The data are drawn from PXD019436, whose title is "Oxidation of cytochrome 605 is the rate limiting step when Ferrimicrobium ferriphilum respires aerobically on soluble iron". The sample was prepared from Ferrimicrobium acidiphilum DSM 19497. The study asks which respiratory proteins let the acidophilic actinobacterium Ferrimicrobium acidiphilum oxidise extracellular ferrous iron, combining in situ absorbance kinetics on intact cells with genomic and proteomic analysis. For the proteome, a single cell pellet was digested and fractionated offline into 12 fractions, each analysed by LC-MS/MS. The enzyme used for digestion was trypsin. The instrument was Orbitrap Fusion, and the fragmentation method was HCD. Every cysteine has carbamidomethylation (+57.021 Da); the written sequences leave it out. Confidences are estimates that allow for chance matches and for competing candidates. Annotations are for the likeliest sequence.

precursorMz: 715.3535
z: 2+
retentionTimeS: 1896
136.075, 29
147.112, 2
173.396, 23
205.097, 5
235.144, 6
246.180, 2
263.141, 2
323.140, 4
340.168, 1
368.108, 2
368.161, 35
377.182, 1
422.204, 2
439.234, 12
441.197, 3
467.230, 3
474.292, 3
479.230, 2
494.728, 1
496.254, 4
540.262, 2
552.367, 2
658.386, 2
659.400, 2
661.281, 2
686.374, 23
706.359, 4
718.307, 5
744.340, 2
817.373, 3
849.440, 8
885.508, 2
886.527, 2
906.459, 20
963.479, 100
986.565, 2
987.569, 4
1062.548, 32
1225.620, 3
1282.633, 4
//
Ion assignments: 147.112 [y1 +K], 246.180 [y2 +V], 474.292 [y4 +EV], 686.374 [y6 +PD], 849.440 [y7 +Y], 906.459 [y8 +G], 963.479 [y9 +G], 1062.548 [y10 +V], 1225.620 [y11 +Y], 1282.633 [y12 +G], 205.097 [b2 +FG], 368.161 [b3 +Y], 467.230 [b4 +V], 744.340 [b7 +GGY], 340.168 [a3], 439.234 [a4], 706.359 [precursor-H2O++], 235.144 [int. YV-CO], 263.141 [int. YV], 377.182 [int. GYVG], 441.197 [int. PDEV], 136.075 [imm Y]
Proposed peptide: FGYVGGYPDEVVK (0.99)
Mass error: -0.1 ppm | Backbone bonds with an ion: 10 of 12 | From protein: 2-amino-4-hydroxy-6-hydroxymethyldihydropteridine diphosphokinase (folK, A0A0D8FVK4) | Organism: Ferrimicrobium acidiphilum | Precursor neutral mass: 1428.692 Da